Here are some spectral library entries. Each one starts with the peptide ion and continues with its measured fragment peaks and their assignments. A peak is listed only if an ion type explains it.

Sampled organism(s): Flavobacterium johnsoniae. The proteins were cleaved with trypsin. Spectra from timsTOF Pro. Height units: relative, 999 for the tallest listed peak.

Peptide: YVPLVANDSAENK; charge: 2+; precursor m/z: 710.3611
235.143,25 [a2] 310.212,31 [int(VPL)] 473.275,23 [b4] 548.270,27 [y5] 572.344,15 [b5] 663.297,16 [y6] 777.340,46 [y7] 848.378,113 [y8] 947.440,90 [y9] 1060.529,27 [y10]
1139.577,22 [y11-H2O] 1157.580,999 [y11] 1256.648,14 [y12] 1419.712,14 [precursor]
Probability: 0.99

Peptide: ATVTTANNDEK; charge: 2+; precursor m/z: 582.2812
254.148,55 [b3-H2O] 373.208,56 [b4] 387.179,45 [y7-H2O++] 456.244,29 [b5-H2O] 505.228,54 [y4] 527.277,25 [b6-H2O] 619.271,221 [y5] 690.309,381 [y6] 791.354,605 [y7] 874.386,24 [y8-H2O]
875.376,92 [y8-NH3] 892.401,999 [y8] 973.463,152 [y9-H2O] 991.470,508 [y9] 1074.498,62 [y10-H2O]
Probability: 0.99

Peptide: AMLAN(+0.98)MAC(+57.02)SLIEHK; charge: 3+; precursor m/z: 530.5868
266.159,124 [y2-H2O] 284.172,144 [y2] 413.221,441 [y3] 434.723,108 [y7-H2O++] 479.236,101 [y8++] 526.294,265 [y4] 544.766,255 [y9++] 633.265,94 [b6] 639.394,315 [y5] 685.341,130 [y12-H2O++]
694.343,192 [y12++] 726.407,419 [y6] 886.449,999 [y7] 951.367,104 [b9] 957.483,922 [y8] 1185.558,98 [y10-H2O] 1203.547,124 [y10]
Probability: 0.98

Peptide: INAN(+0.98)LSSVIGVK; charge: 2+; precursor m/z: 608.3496
228.137,105 [b2] 299.171,52 [b3] 397.171,136 [b4-NH3] 494.790,64 [y10++] 499.291,76 [a5] 527.289,73 [b5] 551.808,45 [y11++] 602.384,146 [y6] 689.419,999 [y7] 802.503,192 [y8]
917.532,696 [y9] 988.568,932 [y10] 1102.615,274 [y11]
Probability: 0.99